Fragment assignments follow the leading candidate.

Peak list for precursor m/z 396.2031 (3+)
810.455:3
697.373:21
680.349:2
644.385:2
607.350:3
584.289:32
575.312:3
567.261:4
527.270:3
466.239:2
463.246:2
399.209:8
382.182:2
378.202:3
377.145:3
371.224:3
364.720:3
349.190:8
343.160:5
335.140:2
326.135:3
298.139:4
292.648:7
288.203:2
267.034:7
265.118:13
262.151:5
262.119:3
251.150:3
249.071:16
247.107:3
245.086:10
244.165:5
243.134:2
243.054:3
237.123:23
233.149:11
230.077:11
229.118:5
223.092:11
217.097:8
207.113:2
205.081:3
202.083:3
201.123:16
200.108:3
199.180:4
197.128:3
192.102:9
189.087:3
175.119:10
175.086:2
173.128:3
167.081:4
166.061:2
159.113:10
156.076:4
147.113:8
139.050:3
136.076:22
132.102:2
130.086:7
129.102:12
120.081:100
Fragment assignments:
ion	m/z
y1 +R	175.119
y2 +S	262.151
y3 +H	399.209
y3^2	200.108
y4 +Q	527.270
y5 +G	584.289
y5^2	292.648
y6 +L	697.373
y6^2	349.190
y7 +I	810.455
y8^2 +D	463.246
b2 +FN	262.119
b3 +D	377.145
y3-NH3	382.182
y5-NH3	567.261
y6-NH3	680.349
int(DI-CO)	201.123
int(ND-CO)	202.083
int(DI)	229.118
int(ND)	230.077
int(NDI)	343.160
imm(F)	120.081
Candidate: FNDILGQHSR (high)
Elemental formula: C51H79N17O16
Theoretical neutral mass: 1185.5891 Da
Explained intensity: 51%
From protein: Casein kinase II subunit alpha' (CSNK2A2, P19784)
Residues: 270-279
Peptide ends: one end was not made by the enzyme
Order taken from the database: F1-N2

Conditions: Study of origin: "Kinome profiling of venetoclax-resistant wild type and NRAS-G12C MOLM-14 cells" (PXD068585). Sample species: Homo sapiens. Sample details: strain: MOLM-14; material: cells; genotype: NRAS G12C; extract: multiplexed kinase inhibitor bead enrichment. Proteolytic enzyme: trypsin. MS/MS on Q Exactive HF, fragmentation by HCD.